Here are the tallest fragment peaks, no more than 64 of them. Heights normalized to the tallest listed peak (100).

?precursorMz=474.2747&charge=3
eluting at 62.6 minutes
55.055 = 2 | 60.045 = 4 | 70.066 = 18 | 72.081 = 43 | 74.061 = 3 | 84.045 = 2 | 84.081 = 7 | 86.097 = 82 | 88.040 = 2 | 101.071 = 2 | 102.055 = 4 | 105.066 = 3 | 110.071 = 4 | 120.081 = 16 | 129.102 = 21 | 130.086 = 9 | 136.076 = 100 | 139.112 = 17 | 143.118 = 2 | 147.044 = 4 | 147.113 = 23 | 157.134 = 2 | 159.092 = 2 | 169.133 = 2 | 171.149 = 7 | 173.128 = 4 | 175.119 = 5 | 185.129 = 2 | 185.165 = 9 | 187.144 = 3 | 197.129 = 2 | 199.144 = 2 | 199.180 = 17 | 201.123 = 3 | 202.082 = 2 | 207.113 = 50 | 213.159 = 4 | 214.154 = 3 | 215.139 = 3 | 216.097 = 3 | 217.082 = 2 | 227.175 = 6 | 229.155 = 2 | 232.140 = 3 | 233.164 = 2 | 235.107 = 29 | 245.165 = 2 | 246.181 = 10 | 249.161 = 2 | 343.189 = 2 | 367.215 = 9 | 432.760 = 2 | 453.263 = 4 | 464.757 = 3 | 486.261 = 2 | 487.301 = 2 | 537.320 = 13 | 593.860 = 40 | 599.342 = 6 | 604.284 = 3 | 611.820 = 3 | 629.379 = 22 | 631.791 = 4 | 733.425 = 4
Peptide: YALTGREVTAIVK - 0.90
Mods: none; Mass error: -4.4 ppm; Cleavages seen: 5 of 12; Protein match: 40S ribosomal protein S4 (CNAG_00640, J9VF99); Position in protein: 54-66; Order taken from the database: T4-I11
Ions assigned: 136.076 is imm(Y), 86.097 is imm(L/I), 207.113 is a2, 72.081 is imm(V), 593.860 is y11++, 235.107 is b2, 147.113 is y1, 629.379 is y12++, 129.102 is y1-H2O, 537.320 is y10++, 246.181 is y2, 185.165 is int IV-CO, 130.086 is y1-NH3, 84.081 is imm(K-NH3), 213.159 is int IV, 102.055 is imm(E), 173.128 is int VT-CO, 187.144 is int LT-CO, 215.139 is int LT, 201.123 is int VT, 74.061 is y1++, 157.134 is int AL-CO, 197.129 is int LT-H2O, 84.045 is imm(E-H2O), 229.155 is y2-NH3, 185.129 is int AL

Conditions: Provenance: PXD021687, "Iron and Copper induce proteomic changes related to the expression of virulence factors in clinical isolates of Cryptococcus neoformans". Origin (species): Cryptococcus neoformans VNI. Recorded for this sample: strain: clinical isolate 2807 (VNI); material: cytoplasmic protein extract of yeast cells; medium: minimal medium. Peptides were produced with trypsin as the protease. Source instrument: Q Exactive HF.